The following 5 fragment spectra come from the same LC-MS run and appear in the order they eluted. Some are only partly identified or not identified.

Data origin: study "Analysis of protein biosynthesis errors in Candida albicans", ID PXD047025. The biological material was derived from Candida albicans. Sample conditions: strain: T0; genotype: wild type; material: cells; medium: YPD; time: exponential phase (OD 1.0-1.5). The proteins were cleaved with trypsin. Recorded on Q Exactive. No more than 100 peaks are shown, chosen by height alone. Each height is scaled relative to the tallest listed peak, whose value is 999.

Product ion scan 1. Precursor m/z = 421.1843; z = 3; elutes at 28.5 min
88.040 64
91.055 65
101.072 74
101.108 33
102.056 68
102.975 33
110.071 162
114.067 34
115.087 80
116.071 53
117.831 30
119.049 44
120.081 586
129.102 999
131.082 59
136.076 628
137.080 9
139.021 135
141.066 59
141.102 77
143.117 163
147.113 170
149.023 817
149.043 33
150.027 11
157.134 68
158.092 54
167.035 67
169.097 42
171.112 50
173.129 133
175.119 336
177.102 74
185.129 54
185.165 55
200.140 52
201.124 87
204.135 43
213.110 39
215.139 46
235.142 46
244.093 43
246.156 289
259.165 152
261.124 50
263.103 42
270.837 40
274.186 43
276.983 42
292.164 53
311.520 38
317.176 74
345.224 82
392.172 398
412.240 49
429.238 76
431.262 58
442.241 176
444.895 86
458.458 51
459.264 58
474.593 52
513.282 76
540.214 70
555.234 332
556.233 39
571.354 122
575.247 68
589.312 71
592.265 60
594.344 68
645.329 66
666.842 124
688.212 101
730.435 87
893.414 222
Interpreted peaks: none made
Likeliest peptide: not identified

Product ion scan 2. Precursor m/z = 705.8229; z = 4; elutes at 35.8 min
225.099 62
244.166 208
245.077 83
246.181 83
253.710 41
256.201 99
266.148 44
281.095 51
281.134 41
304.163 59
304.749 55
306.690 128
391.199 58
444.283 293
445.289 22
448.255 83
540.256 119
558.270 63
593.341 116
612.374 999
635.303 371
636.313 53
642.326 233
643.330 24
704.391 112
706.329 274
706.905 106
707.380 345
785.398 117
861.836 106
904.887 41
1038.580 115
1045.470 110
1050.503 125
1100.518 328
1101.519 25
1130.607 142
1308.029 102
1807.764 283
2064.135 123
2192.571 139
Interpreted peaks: 246.181 = y2+ +VK, 1807.764 = y15+, 225.099 = b2+ +SH, 558.270 = b5+ +FSV, 785.398 = b7+ +LN, 540.256 = b5-H2O+
Likeliest peptide: SHFSVLNVEGEDEDEEEDEKKEVK (toss-up, 60%)

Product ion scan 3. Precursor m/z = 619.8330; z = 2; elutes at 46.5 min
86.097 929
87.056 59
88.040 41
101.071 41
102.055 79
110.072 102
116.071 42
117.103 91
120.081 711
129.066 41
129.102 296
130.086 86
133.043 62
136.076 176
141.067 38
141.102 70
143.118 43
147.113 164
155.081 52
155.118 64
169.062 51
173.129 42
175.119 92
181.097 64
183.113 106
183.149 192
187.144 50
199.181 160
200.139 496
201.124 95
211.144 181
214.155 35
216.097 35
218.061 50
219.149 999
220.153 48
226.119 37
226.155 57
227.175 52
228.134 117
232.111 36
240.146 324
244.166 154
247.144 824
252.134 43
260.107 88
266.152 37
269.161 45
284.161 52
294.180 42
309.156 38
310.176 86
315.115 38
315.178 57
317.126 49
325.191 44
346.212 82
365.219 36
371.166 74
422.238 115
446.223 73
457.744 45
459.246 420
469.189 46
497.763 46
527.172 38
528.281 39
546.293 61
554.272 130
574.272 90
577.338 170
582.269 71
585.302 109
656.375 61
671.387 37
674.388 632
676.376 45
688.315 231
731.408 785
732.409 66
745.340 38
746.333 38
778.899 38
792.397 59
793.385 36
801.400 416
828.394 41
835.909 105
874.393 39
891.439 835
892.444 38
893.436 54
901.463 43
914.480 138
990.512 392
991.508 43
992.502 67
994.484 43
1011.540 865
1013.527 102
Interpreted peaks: none made
Likeliest peptide: no peptide assigned
Some peaks fit a peptide that may have been co-isolated: VFVC[Carbamidomethyl]GPPGLYK, charge 2, m/z 618.83; its peaks: 147.113 = y1+, 247.144 = b2+, 310.176 = y2+, 346.212 = b3+, 577.338 = y5+, 674.388 = y6+, 731.408 = y7+, 891.439 = y8+, 990.512 = y9+

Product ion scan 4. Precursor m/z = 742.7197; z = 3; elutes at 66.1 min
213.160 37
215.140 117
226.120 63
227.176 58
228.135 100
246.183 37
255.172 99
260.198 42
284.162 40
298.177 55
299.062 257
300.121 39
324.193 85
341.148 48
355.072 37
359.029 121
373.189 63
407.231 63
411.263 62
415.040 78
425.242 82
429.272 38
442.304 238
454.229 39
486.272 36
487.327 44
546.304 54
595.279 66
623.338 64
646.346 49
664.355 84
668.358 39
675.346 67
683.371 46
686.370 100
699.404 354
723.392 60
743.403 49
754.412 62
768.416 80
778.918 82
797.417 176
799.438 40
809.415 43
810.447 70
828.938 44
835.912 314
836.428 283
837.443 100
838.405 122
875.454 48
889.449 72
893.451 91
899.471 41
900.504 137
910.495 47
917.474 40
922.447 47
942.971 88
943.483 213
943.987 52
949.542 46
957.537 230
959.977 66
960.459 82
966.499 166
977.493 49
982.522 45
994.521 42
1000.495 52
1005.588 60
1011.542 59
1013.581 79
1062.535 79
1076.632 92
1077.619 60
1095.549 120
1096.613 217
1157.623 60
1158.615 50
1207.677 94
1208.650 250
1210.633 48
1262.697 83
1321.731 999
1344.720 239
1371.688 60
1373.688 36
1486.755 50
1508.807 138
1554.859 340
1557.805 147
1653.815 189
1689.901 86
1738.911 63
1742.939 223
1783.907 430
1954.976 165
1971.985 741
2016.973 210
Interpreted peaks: none made
Likeliest peptide: none found
Some peaks fit a peptide that may have been co-isolated: NLTKPDQITSETEWPQFIHPDGGIIK, charge 4, m/z 741.88; its peaks: 228.135 = b2+, 260.198 = y2+, 487.327 = y5+, 699.404 = y7+, 797.417 = b7+, 910.495 = b8+, 949.542 = y9+, 1011.542 = b9+, 1096.613 = y10+, 1321.731 = y12+

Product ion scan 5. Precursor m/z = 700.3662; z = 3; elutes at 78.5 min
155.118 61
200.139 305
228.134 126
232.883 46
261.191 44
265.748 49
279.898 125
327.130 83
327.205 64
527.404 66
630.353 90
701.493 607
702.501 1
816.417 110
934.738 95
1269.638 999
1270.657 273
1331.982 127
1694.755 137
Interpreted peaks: 1269.638 = y11+, 228.134 = b2+ +NI, 327.205 = b3+ +V, 200.139 = a2+
Likeliest peptide: NIVDLGFAPGAWTQFAVHR (toss-up, 60%)